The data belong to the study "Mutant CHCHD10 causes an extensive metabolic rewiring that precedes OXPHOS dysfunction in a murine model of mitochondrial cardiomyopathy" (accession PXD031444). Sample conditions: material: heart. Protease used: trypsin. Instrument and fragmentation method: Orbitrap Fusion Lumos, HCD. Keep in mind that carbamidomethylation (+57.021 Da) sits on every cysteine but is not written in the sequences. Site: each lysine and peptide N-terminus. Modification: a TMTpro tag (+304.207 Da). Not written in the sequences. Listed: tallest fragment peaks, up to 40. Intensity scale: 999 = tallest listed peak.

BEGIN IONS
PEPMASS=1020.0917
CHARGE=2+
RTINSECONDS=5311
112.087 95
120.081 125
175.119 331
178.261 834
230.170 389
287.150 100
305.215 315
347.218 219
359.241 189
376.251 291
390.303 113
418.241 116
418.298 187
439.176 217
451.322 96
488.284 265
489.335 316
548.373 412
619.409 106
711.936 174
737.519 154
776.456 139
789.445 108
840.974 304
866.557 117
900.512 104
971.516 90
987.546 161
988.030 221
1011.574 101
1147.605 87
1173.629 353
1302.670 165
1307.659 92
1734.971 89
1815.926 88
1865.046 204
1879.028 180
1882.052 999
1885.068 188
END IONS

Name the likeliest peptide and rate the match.
1. KEWSGLLEELAR: secure

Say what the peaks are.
{"112.087": "R-NH3 immonium", "175.119": "y1", "305.215": "whole tag", "359.241": "y3", "488.284": "y4", "711.936": "b7²⁺", "737.519": "b1", "776.456": "b8²⁺", "840.974": "b9²⁺", "866.557": "b2", "900.512": "y8", "987.546": "y9", "1011.574": "parent-NH3²⁺", "1173.629": "y10", "1302.670": "y11", "1865.046": "b11"}

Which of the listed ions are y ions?
y1, y3, y4, y8, y9, y10 and y11.